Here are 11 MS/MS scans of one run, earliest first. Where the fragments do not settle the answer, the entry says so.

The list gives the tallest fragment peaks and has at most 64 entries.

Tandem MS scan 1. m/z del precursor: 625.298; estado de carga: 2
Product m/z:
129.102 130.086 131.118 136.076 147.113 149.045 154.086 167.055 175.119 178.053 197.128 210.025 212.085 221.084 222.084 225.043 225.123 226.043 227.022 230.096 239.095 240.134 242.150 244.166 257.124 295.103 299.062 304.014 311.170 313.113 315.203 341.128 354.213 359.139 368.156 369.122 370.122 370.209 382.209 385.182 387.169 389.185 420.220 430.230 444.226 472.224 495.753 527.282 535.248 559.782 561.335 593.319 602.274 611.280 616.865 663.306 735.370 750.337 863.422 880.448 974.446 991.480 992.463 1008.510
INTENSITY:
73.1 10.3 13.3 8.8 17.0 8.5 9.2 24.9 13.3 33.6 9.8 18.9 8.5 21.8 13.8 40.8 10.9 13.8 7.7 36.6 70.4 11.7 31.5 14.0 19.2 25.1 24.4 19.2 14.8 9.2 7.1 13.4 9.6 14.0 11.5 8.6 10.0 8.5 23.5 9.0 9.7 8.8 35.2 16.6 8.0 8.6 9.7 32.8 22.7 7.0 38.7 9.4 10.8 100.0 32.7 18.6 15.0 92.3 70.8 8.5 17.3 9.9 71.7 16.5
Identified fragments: 175.119 (y1 +R), 420.220 (y4 +STG), 535.248 (y5 +D), 663.306 (y6 +Q), 750.337 (y7 +S), 863.422 (y8 +L), 974.446 (y9 +E(-18.01)), 387.169 (b3 +M(+15.99)KE(-18.01))
Suggested sequence: M(+15.99)KE(-18.01)LSQDSTGR - 0.25

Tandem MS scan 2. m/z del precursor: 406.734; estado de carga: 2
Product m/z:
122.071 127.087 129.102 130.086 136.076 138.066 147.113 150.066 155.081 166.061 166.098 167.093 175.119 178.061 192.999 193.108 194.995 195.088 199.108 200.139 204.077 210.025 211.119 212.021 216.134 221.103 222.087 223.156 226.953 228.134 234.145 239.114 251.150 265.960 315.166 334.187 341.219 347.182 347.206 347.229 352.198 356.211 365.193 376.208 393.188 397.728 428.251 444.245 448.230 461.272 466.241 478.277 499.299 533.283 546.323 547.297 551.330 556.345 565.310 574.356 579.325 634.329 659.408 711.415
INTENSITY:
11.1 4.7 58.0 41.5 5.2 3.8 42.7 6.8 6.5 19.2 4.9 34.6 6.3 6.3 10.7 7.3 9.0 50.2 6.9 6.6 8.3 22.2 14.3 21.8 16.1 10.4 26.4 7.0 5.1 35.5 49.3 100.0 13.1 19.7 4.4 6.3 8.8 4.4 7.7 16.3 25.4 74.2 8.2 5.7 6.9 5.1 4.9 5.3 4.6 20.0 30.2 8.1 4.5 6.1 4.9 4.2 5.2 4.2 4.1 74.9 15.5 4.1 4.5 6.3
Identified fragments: 147.113 (y1 +K), 234.145 (y2 +S), 347.229 (y3 +L), 461.272 (y4 +N), 574.356 (y5 +L), 711.415 (y6 +H), 356.211 (y6++), 239.114 (b2 +TH), 352.198 (b3 +L), 466.241 (b4 +N), 579.325 (b5 +L), 129.102 (y1-H2O), 130.086 (y1-NH3), 216.134 (y2-H2O), 444.245 (y4-NH3), 556.345 (y5-H2O), 347.206 (y6-H2O++), 221.103 (b2-H2O), 334.187 (b3-H2O), 448.230 (b4-H2O), 211.119 (a2), 551.330 (a5), 397.728 (precursor-H2O++), 200.139 (int. LN-CO), 223.156 (int. HL-CO), 228.134 (int. LN), 251.150 (int. HL), 315.166 (int. NLS), 341.219 (int. LNL), 365.193 (int. HLN), 428.251 (int. LNLS), 478.277 (int. HLNL)
Suggested sequence: THLNLSK - 0.99

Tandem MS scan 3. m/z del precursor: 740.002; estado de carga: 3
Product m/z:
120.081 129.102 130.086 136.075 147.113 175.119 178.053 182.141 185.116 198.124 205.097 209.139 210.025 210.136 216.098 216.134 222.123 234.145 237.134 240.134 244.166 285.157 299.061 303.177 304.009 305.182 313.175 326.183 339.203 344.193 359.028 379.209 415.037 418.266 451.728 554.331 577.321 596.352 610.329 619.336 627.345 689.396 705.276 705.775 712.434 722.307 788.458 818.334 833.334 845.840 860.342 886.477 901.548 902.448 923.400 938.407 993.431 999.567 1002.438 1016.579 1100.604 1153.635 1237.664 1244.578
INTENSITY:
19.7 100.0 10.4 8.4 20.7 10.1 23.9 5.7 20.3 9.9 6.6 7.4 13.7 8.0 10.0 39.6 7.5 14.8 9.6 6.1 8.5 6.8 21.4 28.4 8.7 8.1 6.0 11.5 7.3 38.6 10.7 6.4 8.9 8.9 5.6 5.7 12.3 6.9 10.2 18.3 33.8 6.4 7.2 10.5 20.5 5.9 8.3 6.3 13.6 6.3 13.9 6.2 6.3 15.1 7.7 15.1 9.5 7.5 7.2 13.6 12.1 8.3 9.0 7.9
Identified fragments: 147.113 (y1 +K), 234.145 (y2 +S), 305.182 (y3 +A), 418.266 (y4 +L), 902.448 (y8), 451.728 (y8++), 705.276 (y12++), 216.134 (b2 +SK), 344.193 (b3 +Q), 554.331 (b5 +PL), 129.102 (y1-H2O), 130.086 (y1-NH3), 198.124 (b2-H2O), 326.183 (b3-H2O), 339.203 (int. QPL), 705.775 (y12++ isotope)
Suggested sequence: SKQPLPSAPENNPEEELASK + an iron(III) ion in place of three protons (+52.911 Da) (site open) - 0.40

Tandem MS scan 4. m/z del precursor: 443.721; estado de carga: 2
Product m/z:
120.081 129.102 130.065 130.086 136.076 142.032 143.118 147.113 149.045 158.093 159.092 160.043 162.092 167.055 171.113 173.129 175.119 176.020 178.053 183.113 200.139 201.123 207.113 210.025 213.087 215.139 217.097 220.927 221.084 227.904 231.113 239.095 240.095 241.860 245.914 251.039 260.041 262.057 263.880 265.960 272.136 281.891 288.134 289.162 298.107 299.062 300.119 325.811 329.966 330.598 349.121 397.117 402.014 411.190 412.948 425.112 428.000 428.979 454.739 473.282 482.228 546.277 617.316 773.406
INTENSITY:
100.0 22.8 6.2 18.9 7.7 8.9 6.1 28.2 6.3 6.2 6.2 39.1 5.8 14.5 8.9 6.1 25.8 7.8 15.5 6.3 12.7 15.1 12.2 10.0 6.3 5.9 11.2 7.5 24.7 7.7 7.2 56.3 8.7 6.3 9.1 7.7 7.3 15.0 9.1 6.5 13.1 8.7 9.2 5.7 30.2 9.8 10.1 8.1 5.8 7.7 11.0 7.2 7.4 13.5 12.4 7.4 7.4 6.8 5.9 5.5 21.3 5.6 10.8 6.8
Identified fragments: 147.113 (y1 +K), 298.107 (y2 +C(+47.98)), 411.190 (y3 +L), 482.228 (y4 +A), 129.102 (y1-H2O), 130.086 (y1-NH3), 217.097 (b2-H2O), 288.134 (b3-H2O), 207.113 (a2), 120.081 (immonium F)
Suggested sequence: FSAVALC(+47.98)K - 0.90

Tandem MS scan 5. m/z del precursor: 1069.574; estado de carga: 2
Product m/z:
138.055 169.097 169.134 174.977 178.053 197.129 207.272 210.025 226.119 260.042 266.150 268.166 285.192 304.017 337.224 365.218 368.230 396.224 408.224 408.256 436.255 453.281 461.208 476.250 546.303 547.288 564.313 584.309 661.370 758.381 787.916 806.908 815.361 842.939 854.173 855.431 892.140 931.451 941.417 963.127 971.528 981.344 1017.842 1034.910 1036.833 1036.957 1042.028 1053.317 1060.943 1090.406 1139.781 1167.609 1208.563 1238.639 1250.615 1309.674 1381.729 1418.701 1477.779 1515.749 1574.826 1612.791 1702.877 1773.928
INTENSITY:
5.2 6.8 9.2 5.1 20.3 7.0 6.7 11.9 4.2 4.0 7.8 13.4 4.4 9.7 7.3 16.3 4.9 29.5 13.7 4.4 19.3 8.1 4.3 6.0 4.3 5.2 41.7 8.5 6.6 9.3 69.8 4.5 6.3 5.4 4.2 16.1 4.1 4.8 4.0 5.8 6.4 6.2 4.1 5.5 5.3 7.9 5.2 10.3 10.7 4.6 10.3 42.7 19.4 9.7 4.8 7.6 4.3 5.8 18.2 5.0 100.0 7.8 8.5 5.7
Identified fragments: 1167.609 (y13), 584.309 (y13++), 1238.639 (y14 +A), 1309.674 (y15 +A), 1477.779 (y17 +PA), 1574.826 (y18 +P), 787.916 (y18++), 1702.877 (y19 +Q), 1773.928 (y20 +A), 169.097 (b2 +PA), 266.150 (b3 +P), 365.218 (b4 +V), 436.255 (b5 +A), 564.313 (b6 +Q), 661.370 (b7 +P), 971.528 (b11), 842.939 (y19-H2O++), 546.303 (b6-H2O), 547.288 (b6-NH3), 337.224 (a4), 169.134 (int. PV-CO), 197.129 (int. PV), 226.119 (int. QP), 268.166 (int. APV), 396.224 (int. PVAQ), 408.224 (int. PPAAA)
Suggested sequence: PAPVAQPPAAAPPSAVGSSAAAPR - 0.90

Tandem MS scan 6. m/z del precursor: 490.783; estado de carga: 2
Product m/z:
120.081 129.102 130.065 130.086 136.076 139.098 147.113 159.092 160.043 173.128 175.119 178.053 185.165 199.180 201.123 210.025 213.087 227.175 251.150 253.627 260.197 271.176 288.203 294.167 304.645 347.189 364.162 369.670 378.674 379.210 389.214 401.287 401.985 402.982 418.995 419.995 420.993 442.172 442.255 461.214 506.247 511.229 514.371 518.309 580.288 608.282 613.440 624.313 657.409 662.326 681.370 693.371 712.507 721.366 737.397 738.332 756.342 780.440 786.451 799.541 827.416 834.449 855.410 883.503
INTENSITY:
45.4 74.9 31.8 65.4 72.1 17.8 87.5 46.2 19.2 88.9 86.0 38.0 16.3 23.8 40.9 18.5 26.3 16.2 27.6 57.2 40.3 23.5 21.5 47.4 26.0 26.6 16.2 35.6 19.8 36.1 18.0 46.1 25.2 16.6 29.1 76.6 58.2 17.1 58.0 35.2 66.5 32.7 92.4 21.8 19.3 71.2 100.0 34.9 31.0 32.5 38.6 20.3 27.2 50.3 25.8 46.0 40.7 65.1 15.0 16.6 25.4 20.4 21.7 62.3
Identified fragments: 147.113 (y1 +K), 260.197 (y2 +L), 657.409 (y5 +HFI), 786.451 (y6 +E), 883.503 (y7 +P), 442.255 (y7++), 461.214 (b4), 608.282 (b5 +F), 304.645 (b5++), 721.366 (b6 +I), 834.449 (b7 +L), 129.102 (y1-H2O), 130.086 (y1-NH3), 580.288 (a5), 693.371 (a6), 364.162 (int. PEH), 511.229 (int. PEHF), 624.313 (int. PEHFI), 737.397 (int. PEHFIL), 120.081 (immonium F)
Suggested sequence: PPEHFILK - 0.99

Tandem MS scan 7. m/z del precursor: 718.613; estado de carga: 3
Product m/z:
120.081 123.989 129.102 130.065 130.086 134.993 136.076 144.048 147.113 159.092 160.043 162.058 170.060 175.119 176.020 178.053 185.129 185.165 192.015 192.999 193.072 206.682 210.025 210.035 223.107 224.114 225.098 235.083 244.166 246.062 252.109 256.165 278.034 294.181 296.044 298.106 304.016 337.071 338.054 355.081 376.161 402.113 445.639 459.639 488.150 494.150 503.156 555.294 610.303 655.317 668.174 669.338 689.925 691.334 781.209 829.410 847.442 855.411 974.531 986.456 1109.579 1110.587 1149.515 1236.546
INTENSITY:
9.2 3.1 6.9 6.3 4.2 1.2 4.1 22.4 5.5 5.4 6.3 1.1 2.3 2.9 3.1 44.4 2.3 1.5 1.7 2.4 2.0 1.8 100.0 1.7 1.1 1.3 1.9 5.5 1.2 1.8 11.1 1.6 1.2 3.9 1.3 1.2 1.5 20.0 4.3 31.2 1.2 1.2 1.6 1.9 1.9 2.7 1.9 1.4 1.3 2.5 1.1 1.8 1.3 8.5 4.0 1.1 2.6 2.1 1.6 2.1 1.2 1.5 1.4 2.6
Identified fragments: 147.113 (y1 +K), 294.181 (y2 +F), 555.294 (y4 +NF), 669.338 (y5 +N), 855.411 (y6 +W), 986.456 (y7 +M), 1149.515 (y8 +Y), 1236.546 (y9 +S), 252.109 (b2 +NH), 781.209 (b6), 459.639 (b7++ +H), 503.156 (b8++ +S), 129.102 (y1-H2O), 130.086 (y1-NH3), 235.083 (b2-NH3), 494.150 (b8-H2O++), 224.114 (a2), 120.081 (immonium F), 136.076 (immonium Y), 159.092 (immonium W)
Suggested sequence: NHPESYHSYMWNNFFK plus an iron(III) ion in place of three protons (+52.911 Da), site not determined - 0.90

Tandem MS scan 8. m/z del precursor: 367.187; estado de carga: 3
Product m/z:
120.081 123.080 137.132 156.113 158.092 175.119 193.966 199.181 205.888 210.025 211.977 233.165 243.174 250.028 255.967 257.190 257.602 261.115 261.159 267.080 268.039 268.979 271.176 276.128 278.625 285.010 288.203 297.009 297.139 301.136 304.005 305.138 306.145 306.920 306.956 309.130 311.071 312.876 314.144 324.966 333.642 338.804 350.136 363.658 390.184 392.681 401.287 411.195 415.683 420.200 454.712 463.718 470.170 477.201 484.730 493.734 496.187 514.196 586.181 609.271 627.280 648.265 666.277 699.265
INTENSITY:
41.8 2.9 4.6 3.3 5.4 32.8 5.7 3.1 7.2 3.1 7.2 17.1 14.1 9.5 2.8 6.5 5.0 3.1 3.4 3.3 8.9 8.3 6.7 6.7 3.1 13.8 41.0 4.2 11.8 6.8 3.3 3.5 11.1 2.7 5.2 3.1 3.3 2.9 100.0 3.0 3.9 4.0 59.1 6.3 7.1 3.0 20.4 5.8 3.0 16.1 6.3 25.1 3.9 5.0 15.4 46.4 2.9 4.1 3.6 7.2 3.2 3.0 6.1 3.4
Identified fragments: 175.119 (y1 +R), 288.203 (y2 +L), 401.287 (y3 +I), 363.658 (y6++ +D(+37.95)GD), 420.200 (y7++ +L), 493.734 (y8++ +F), 261.159 (b2 +LF), 699.265 (b6), 158.092 (y1-NH3), 271.176 (y2-NH3), 411.195 (y7-H2O++), 484.730 (y8-H2O++), 233.165 (a2), 120.081 (immonium F)
Suggested sequence: LFLDGDILR + a calcium ion in place of two protons (+37.947 Da) (site open) - 0.90

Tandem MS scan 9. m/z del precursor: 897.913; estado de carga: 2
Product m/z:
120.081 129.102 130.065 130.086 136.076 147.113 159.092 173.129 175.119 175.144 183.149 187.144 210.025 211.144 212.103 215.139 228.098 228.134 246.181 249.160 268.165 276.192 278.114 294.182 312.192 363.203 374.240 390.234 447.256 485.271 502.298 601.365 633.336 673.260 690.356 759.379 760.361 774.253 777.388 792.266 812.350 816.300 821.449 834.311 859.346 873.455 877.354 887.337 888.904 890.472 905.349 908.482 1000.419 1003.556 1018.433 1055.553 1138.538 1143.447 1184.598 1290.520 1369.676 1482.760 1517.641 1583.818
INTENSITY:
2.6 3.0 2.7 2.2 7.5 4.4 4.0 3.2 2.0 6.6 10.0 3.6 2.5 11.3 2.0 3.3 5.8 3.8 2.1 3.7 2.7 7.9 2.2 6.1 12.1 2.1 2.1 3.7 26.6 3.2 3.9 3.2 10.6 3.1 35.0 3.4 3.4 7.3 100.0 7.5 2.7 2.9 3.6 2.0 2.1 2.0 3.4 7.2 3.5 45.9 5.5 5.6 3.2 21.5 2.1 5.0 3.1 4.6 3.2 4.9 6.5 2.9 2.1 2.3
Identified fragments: 175.119 (y1 +R), 812.350 (y5), 1143.447 (y8 +SED), 1290.520 (y9 +F), 1517.641 (y12 +GGL), 633.336 (b6-H2O), 249.160 (a2), 120.081 (immonium F), 136.076 (immonium Y), 159.092 (immonium W)
Suggested sequence: IYGGLFSEDQC(+57.02)WYR with an M+1 precursor - 0.60

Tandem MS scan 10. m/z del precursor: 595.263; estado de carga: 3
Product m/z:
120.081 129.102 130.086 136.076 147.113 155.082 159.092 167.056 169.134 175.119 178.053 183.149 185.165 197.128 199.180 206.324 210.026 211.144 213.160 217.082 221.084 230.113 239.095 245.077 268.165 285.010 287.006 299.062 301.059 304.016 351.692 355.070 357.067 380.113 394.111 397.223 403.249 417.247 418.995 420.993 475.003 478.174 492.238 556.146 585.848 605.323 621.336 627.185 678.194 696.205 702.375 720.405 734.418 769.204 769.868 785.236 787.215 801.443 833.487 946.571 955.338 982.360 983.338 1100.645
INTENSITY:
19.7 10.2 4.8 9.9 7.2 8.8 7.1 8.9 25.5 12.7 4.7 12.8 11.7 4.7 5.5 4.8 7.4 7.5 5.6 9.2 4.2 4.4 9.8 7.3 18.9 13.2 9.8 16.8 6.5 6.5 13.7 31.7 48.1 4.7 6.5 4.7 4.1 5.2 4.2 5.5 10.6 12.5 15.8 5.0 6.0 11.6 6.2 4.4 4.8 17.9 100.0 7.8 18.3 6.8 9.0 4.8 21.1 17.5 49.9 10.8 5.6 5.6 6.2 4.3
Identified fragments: 175.119 (y1 +R), 492.238 (y3 +WM), 605.323 (y4 +L), 702.375 (y5 +P), 351.692 (y5++), 801.443 (y6 +V), 245.077 (b2 +DE), 556.146 (b5 +SAE(+23.96)), 627.185 (b6 +A), 787.215 (b7 +C(+57.02)), 983.338 (b9 +PV), 769.204 (b7-H2O), 217.082 (a2), 955.338 (a9), 397.223 (int. PLW), 159.092 (immonium W)
Suggested sequence: DESAEAC(+57.02)PVVPLWMR with an aluminium ion in place of three protons (+23.958 Da); the site is not settled - 0.90

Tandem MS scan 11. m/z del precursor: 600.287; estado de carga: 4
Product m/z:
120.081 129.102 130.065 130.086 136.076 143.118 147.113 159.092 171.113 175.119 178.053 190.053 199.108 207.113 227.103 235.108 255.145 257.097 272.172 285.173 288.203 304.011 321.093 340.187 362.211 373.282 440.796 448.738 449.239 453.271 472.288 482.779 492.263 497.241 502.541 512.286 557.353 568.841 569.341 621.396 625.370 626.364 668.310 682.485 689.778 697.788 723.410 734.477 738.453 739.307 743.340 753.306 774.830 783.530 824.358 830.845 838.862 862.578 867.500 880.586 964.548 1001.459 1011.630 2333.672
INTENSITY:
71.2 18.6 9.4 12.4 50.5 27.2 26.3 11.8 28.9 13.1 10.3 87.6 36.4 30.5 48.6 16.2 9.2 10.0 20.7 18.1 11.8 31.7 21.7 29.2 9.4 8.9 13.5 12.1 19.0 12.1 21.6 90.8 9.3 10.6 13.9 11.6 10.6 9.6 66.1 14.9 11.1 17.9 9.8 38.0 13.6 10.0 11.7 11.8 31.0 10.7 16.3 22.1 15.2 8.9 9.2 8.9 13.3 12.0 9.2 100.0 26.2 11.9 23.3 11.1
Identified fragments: 175.119 (y1 +R), 272.172 (y2 +P), 472.288 (y4 +SI), 569.341 (y5 +P), 285.173 (y5++), 626.364 (y6 +G), 723.410 (y7 +P), 362.211 (y7++), 1001.459 (y17++), 171.113 (b2 +VA), 255.145 (y2-NH3), 143.118 (a2), 739.307 (int. PEMFFS), 120.081 (immonium F)
Suggested sequence: VAPEMFFSPQVFEQPGPSIPR and a calcium ion in place of two protons (+37.947 Da), position not fixed by the fragments - 0.40

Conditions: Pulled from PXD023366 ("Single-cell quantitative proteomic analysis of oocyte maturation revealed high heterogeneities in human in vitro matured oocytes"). Sample origin: Homo sapiens. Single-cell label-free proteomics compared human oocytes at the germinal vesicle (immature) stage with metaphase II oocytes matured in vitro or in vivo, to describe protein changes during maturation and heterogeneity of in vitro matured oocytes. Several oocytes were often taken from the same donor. Sample conditions: material: oocyte (single cell); time: metaphase II; treatment: in vivo maturation. Cleaved with trypsin. Mass spectrometer: Q Exactive HF. Fragmentation method: HCD.